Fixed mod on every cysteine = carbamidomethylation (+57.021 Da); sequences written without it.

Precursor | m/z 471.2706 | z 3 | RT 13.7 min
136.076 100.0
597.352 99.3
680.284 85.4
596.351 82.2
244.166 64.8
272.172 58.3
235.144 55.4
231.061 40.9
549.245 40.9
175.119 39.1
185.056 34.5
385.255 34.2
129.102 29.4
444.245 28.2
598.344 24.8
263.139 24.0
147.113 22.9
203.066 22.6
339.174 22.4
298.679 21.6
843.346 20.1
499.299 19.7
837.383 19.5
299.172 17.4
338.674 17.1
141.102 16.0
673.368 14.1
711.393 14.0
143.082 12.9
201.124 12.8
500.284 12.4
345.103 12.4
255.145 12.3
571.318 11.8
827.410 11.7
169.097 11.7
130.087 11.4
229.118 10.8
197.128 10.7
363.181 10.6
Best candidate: KVQPGYPVVPAEK
How sure: 0.90
Mods: none | Chemical formula: C66H106N16O18 | Calculated monoisotopic mass: 1410.7871 Da | Backbone bonds with an ion: 3 of 12 | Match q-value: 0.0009 | From protein: A-kinase anchor protein 1, mitochondrial (AKAP1, Q92667) | Organism: Homo sapiens | Observed mass: 1410.790 Da
What each peak is:
- 147.113: y(1)
- 444.245: y(4)
- 673.368: b(6)
- 129.102: y(1)-H2O
- 130.087: y(1)-NH3
- 136.076: imm. Y
Probably mixed in: DDNPNLPR, 2+, precursor 470.73. Ions: y(1) 175.119, b(2) 231.061, y(2) 272.172, b(3) 345.103, y(3) 385.255, y(4) 499.299, y(5) 596.351

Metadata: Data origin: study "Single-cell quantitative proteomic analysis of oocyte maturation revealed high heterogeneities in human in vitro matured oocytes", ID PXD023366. Origin (species): Homo sapiens. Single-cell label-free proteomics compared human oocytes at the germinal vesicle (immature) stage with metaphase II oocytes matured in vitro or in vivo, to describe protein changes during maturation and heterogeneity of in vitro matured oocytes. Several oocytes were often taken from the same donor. Recorded for this sample: material: oocyte (single cell); time: metaphase II; treatment: in vitro maturation. Proteins were cut into peptides with trypsin. The peptide ions were fragmented by HCD; the mass spectrometer was Q Exactive HF.